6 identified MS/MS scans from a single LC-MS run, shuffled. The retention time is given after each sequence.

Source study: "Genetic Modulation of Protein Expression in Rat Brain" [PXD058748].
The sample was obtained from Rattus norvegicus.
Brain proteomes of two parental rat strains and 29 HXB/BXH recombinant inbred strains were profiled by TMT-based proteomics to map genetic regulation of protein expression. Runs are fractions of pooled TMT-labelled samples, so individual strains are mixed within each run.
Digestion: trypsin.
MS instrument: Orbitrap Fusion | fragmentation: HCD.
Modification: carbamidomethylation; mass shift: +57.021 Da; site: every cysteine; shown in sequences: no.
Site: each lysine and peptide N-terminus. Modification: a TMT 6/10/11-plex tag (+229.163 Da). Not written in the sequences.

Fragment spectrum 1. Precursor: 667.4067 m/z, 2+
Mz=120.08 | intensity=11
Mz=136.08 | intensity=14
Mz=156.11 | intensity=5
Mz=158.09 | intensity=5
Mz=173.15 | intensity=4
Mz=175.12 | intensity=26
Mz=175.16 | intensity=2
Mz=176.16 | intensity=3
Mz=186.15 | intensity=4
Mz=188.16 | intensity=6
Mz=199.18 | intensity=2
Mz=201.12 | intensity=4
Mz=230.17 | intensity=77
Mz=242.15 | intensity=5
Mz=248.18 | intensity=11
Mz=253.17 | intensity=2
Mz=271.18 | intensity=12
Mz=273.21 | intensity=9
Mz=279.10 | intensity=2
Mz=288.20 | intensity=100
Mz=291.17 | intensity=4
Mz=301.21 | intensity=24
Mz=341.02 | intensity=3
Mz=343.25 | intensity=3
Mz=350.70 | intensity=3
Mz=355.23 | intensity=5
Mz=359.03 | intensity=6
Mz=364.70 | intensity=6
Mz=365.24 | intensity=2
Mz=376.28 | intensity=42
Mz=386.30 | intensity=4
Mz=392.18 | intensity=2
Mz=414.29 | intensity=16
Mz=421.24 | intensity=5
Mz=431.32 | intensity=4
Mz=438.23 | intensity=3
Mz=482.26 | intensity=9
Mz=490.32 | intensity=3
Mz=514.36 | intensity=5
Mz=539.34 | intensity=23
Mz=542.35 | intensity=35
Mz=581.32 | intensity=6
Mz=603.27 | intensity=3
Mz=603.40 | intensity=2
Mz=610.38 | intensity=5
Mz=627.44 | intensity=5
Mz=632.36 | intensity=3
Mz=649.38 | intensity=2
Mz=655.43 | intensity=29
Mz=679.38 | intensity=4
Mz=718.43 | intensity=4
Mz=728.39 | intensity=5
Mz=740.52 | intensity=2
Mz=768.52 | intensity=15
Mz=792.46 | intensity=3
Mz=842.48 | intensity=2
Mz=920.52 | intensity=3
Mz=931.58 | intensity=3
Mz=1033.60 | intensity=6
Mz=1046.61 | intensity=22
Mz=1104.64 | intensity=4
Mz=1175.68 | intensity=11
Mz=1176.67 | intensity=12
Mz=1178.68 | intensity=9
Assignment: ALQLLYDLR
How sure: almost certain
Close rivals: -
Labelled peaks:
imm Y 136.08
y1-NH3 158.09
y1 175.12
tag ion 230.17
internal LQ 242.15
y2-NH3 271.18
a1 273.21
internal YD 279.10
y2 288.20
b1 301.21
internal LQL 355.23
a2 386.30
internal LYD 392.18
b2 414.29
a3 514.36
b3 542.35
a4 627.44
b4 655.43
y5 679.38
a5 740.52
b5 768.52
y6 792.46
y7 920.52
b6 931.58
y8 1033.60
b7 1046.61
Eluted at 55.5 min

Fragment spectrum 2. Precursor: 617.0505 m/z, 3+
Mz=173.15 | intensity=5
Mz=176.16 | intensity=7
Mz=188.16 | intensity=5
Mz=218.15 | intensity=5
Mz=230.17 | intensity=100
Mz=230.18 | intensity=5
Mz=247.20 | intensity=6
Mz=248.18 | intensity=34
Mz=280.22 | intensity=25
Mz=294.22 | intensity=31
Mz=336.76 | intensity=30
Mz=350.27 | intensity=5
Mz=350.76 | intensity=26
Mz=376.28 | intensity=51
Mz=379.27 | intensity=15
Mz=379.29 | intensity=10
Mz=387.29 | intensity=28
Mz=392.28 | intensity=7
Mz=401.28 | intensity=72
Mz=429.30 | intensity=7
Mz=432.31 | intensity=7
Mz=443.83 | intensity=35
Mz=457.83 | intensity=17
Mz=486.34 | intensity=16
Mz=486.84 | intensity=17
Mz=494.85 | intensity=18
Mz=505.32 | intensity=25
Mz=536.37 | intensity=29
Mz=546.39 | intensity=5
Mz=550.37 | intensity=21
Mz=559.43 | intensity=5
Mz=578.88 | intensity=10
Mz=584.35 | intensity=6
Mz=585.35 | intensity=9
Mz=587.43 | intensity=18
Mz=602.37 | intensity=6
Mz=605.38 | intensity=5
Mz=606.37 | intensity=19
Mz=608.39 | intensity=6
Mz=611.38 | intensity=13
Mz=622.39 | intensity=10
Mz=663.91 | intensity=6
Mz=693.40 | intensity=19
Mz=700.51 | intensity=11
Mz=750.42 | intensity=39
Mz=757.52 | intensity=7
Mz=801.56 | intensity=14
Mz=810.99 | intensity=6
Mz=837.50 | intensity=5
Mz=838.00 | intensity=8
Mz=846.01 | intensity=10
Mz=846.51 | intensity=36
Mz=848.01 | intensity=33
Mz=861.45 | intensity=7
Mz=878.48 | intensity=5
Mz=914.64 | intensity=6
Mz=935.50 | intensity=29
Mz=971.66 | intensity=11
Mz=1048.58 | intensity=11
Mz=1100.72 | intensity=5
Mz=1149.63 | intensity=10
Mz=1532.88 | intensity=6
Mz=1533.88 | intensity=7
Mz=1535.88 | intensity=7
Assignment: KITIGQGSTEK
How sure: almost certain
Close rivals: -
Labelled peaks:
tag ion 230.17
b1^2 294.22
b2^2 350.76
y1 376.28
b3-H2O^2 392.28
b3^2 401.28
b4^2 457.83
b5^2 486.34
b5^2 iso1 486.84
y2 505.32
b6^2 550.37
a1 559.43
b7^2 578.88
b1 587.43
y3 606.37
precursor-NH3^3 611.38
b8^2 622.39
b9-H2O^2 663.91
y4 693.40
b2 700.51
y5 750.42
b3 801.56
y6-NH3 861.45
y6 878.48
b4 914.64
y7 935.50
b5 971.66
y8 1048.58
y9 1149.63
Eluted at 23.0 min

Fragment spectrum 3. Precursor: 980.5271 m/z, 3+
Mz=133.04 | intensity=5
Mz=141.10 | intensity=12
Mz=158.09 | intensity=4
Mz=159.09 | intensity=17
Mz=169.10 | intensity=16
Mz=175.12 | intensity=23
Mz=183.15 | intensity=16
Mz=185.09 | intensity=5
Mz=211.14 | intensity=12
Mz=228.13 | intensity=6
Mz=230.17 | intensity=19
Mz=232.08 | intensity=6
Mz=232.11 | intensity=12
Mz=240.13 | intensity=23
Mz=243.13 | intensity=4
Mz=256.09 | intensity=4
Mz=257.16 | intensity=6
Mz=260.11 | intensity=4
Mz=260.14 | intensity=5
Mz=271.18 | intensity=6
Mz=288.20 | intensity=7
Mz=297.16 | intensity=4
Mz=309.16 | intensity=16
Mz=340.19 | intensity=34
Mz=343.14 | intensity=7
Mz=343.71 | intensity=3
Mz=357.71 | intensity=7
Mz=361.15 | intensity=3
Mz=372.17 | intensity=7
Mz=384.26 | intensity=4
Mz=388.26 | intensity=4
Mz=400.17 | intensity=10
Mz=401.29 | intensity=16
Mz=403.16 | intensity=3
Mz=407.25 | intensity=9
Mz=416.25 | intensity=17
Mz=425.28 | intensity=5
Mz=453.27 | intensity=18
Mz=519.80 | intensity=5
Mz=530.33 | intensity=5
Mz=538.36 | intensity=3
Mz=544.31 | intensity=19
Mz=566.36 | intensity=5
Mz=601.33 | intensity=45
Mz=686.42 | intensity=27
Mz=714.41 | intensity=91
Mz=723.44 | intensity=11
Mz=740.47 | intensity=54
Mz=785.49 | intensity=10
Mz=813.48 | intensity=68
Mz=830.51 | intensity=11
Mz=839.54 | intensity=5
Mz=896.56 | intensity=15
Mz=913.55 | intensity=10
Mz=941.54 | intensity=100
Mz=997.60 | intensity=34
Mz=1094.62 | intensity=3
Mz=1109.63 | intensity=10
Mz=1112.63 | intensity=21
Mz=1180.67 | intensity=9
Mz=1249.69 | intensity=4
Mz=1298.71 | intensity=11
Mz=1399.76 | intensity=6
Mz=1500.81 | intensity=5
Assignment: WQGLVQPAACVTTWDTGVPLELLR
How sure: almost certain
Close rivals: -
Labelled peaks:
imm C(cam) 133.04
internal PA-CO 141.10
y1-NH3 158.09
imm W 159.09
internal PA 169.10
y1 175.12
internal PL-CO 183.15
internal PL 211.14
internal VQ 228.13
tag ion 230.17
internal AC 232.08
internal CV-CO 232.11
internal PAA 240.13
internal LE 243.13
internal CV 260.11
y2-NH3 271.18
y2 288.20
internal QPA 297.16
internal PLE 340.19
internal CVT-H2O 343.14
internal CVT 361.15
y3-NH3 384.26
a1 388.26
internal PAAC 400.17
y3 401.29
internal TWD 403.16
b1 416.25
internal PLEL 453.27
y4 530.33
b2 544.31
internal PLELL 566.36
b3 601.33
a4 686.42
b4 714.41
y6-NH3 723.44
y6 740.47
a5 785.49
b5 813.48
y7 839.54
y8 896.56
a6 913.55
b6 941.54
y9 997.60
y10-H2O 1094.62
b8 1109.63
y10 1112.63
b9 1180.67
y11 1298.71
y12 1399.76
y13 1500.81
Eluted at 63.8 min

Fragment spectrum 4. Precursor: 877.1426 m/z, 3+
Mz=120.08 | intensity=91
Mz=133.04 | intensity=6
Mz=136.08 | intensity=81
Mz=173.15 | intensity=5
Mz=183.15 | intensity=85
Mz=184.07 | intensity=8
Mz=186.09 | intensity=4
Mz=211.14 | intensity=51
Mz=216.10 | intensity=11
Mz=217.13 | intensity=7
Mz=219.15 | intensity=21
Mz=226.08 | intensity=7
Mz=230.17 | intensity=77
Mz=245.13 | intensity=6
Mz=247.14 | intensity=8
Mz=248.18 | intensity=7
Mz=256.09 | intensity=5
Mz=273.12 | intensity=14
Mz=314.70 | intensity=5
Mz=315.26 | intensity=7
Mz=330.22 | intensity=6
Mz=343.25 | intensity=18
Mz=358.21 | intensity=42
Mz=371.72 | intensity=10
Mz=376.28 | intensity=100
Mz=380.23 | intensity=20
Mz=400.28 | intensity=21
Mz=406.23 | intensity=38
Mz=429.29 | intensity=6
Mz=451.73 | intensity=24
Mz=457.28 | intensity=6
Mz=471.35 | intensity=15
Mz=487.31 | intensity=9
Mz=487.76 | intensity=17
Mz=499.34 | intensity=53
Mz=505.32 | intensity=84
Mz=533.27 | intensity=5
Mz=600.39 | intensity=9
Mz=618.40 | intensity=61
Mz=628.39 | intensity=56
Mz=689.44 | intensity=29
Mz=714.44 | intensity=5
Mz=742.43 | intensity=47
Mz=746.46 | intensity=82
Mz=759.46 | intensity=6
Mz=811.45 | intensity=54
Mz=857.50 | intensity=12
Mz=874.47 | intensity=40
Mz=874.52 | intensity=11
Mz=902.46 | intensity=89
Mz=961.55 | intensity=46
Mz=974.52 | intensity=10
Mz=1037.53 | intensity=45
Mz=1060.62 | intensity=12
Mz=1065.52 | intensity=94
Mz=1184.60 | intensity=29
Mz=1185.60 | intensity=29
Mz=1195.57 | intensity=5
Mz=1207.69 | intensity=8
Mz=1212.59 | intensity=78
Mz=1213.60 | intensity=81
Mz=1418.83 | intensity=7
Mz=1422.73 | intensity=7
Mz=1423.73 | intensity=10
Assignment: LGVENCYFPIFVSQGALEK
How sure: almost certain
Close rivals: -
Labelled peaks:
imm F 120.08
imm C(cam) 133.04
imm Y 136.08
internal PI-CO 183.15
internal QG 186.09
internal PI 211.14
internal SQ 216.10
internal FP-CO 217.13
internal FV-CO 219.15
tag ion 230.17
internal FP 245.13
internal FV 247.14
internal SQG 273.12
a1 315.26
b1 343.25
internal FPI 358.21
y1 376.28
b2 400.28
internal PIFV 457.28
a3 471.35
y2-H2O 487.31
b3 499.34
y2 505.32
y3-H2O 600.39
y3 618.40
b4 628.39
y4 689.44
a5 714.44
b5 742.43
y5 746.46
y6-NH3 857.50
a6 874.47
y6 874.52
b6 902.46
y7 961.55
a7 1037.53
y8 1060.62
b7 1065.52
a8 1184.60
a8 iso1 1185.60
b8-NH3 1195.57
y9 1207.69
b8 1212.59
b8 iso1 1213.60
b10 1422.73
b10 iso1 1423.73
Eluted at 61.1 min

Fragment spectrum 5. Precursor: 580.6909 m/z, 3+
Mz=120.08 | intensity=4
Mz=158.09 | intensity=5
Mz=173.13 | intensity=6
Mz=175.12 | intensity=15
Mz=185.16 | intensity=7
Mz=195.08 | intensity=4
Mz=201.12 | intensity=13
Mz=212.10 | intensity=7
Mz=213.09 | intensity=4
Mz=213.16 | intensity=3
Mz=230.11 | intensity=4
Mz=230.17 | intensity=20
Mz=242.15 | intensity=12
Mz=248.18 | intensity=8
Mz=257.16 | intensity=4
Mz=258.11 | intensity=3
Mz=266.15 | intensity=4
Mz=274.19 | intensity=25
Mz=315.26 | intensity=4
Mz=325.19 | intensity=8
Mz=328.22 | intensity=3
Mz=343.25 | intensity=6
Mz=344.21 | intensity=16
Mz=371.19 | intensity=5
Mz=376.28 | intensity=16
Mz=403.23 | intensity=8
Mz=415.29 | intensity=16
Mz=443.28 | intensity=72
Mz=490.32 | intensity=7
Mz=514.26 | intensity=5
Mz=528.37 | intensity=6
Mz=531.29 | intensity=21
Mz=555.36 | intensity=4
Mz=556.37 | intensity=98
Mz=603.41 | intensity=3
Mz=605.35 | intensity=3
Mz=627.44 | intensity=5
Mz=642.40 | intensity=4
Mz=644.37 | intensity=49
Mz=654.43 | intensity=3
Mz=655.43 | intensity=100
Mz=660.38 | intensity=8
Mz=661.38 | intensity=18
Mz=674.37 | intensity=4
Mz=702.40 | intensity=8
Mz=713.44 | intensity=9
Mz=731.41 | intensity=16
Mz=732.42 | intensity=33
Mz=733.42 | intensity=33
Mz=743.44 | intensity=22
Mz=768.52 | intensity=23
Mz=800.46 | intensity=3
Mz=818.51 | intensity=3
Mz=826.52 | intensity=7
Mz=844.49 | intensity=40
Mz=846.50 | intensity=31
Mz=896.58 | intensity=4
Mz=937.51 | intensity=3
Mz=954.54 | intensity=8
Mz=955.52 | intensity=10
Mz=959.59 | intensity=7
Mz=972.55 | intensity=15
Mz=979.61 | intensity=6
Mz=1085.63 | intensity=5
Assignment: NVIVLQTVLQEVR
How sure: almost certain
Close rivals: -
Labelled peaks:
y1-NH3 158.09
internal TV-CO 173.13
y1 175.12
internal VI-CO 185.16
internal TV 201.12
internal QT-H2O 212.10
internal VI 213.16
internal QT 230.11
tag ion 230.17
internal LQ 242.15
y2-NH3 257.16
internal QE 258.11
y4^2 266.15
y2 274.19
b1 344.21
internal LQE 371.19
y3 403.23
a2 415.29
b2 443.28
y4-NH3 514.26
a3 528.37
y4 531.29
b3 556.37
a4 627.44
y5 644.37
b4 655.43
y6 743.44
b5 768.52
y7 844.49
b6 896.58
y8-H2O 954.54
y8-NH3 955.52
y8 972.55
b7-H2O 979.61
y9 1085.63
Eluted at 57.4 min

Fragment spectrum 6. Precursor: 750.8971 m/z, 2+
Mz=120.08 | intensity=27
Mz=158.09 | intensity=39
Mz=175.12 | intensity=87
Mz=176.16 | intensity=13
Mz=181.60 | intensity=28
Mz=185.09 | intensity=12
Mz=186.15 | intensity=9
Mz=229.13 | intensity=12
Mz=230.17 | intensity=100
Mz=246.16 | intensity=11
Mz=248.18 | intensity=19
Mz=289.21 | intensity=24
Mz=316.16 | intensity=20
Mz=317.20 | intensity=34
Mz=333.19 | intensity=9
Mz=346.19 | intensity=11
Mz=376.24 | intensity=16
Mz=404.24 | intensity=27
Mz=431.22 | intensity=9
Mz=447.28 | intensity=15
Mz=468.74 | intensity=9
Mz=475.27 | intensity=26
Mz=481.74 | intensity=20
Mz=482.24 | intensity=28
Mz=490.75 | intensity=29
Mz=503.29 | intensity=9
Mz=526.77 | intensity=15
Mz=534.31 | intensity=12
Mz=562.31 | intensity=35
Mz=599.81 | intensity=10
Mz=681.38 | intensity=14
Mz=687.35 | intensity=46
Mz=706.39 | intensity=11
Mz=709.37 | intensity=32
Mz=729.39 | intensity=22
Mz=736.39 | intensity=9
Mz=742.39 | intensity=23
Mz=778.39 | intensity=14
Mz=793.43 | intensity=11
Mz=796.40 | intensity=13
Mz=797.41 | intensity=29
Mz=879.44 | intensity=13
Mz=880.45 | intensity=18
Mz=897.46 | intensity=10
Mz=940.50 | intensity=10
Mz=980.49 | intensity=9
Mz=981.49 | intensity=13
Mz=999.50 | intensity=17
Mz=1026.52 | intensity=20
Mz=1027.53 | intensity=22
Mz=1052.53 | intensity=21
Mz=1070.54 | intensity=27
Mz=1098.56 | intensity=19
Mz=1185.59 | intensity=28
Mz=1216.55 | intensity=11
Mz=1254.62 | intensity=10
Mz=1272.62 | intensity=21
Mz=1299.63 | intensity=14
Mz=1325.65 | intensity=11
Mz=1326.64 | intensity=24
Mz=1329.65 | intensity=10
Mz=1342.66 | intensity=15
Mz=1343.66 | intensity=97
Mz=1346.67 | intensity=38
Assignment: SSASFSTTAVSAR
How sure: almost certain
Close rivals: -
Labelled peaks:
imm F 120.08
y1-NH3 158.09
y1 175.12
y2-NH3 229.13
tag ion 230.17
y2 246.16
a1 289.21
y3-NH3 316.16
b1 317.20
y3 333.19
a2 376.24
b2 404.24
a3 447.28
b3 475.27
y5 503.29
a4 534.31
b4 562.31
a5 681.38
b5 709.37
b6-H2O 778.39
b6 796.40
b7-H2O 879.44
b7 897.46
b8-H2O 980.49
y10 1026.52
y10 iso1 1027.53
Eluted at 21.4 min